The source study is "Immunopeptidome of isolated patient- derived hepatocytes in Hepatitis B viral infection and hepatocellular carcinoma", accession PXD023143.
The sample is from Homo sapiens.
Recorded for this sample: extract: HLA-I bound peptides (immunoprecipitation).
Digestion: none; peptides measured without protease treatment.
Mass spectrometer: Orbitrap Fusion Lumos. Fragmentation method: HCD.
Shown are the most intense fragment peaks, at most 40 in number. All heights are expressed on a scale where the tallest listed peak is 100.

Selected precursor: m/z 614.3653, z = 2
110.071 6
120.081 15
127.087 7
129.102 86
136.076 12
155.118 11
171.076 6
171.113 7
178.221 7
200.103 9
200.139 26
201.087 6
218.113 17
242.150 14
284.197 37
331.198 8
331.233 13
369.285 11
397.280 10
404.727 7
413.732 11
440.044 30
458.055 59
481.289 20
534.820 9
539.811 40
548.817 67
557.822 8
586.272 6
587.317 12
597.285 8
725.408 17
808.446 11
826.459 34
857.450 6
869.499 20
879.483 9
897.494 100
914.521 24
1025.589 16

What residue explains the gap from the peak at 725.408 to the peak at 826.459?
Gap: 101.051 | Match: threonine (T) | Residue mass: 101.048

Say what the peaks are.
y3 +KAL 331.233
b4 481.289
b6 +PF 725.408
b7 +T 826.459
b7(2+) 413.732
b8 +A 897.494
b9 +K 1025.589
b10(2+) +A 548.817
b7-H2O 808.446
b7-H2O(2+) 404.727
b8-H2O 879.483
b10-H2O(2+) 539.811
a8 869.499
AK internal 200.139
imm F 120.081

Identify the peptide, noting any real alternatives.
- RPLNPFTAKAL [99%]

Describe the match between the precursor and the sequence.
The theoretical m/z is 614.3640, which gives an error of +2.0 ppm.